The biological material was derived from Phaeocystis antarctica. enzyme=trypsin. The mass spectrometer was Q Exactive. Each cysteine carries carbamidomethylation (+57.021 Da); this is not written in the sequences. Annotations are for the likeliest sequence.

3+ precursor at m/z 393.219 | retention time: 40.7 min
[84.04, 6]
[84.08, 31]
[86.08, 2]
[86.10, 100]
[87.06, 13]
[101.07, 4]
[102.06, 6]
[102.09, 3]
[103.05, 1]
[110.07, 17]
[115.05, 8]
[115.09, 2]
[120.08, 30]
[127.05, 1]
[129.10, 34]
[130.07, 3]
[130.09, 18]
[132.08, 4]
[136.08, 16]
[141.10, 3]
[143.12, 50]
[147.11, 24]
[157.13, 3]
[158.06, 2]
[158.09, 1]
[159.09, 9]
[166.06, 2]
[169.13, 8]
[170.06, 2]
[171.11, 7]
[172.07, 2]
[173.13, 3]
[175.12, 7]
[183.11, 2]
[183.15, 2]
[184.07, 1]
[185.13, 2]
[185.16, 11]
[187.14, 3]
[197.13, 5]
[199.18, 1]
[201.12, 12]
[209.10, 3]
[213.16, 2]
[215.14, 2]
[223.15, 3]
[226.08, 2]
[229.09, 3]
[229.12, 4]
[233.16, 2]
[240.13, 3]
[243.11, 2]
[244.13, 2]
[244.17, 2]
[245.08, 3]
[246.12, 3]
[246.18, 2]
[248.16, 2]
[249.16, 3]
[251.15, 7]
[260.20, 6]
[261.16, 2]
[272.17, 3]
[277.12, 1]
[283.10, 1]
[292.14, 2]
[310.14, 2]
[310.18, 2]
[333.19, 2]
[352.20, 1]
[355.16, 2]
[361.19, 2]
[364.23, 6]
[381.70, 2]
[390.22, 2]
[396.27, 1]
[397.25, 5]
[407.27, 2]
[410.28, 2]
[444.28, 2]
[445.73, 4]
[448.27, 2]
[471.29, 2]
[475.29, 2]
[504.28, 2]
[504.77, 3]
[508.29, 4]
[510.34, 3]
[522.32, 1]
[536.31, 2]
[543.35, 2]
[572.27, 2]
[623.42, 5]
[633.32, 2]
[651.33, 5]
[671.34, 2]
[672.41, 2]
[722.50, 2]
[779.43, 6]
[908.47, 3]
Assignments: Imm-E-H2O = 84.04, Imm-K-NH3 = 84.08, Imm-L/I = 86.10, Imm-E = 102.06, Imm-F = 120.08, y1-H2O = 129.10, y1-NH3 = 130.09, a2 = 143.12, y1 = 147.11, b2 = 171.11, int LV-CO = 185.16, int VE-CO = 201.12, int LV = 213.16, int VE = 229.12, int KD = 244.13, int DE = 245.08, y2 = 260.20, int EF = 277.12, y6-NH3 2+ = 381.70, y6 2+ = 390.22, y3 = 407.27, y7-H2O 2+ = 445.73, y8 2+ = 504.28, y8 2+ 13C = 504.77, y4 = 536.31, y5-H2O = 633.32, y5 = 651.33, y6 = 779.43, y7 = 908.47
Likeliest peptide: GLVEKDEFIK, probability 99%
Share of listed intensity explained: 61%; Backbone bonds with an ion: 8 of 9; From protein: Mesencephalic astrocyte-derived neurotrophic factor homolog (PANT1444_LOCUS14308, A0A7S0EWZ5); Residues: 158-167; Species: Phaeocystis antarctica; Stretches of unproven order: G1-L2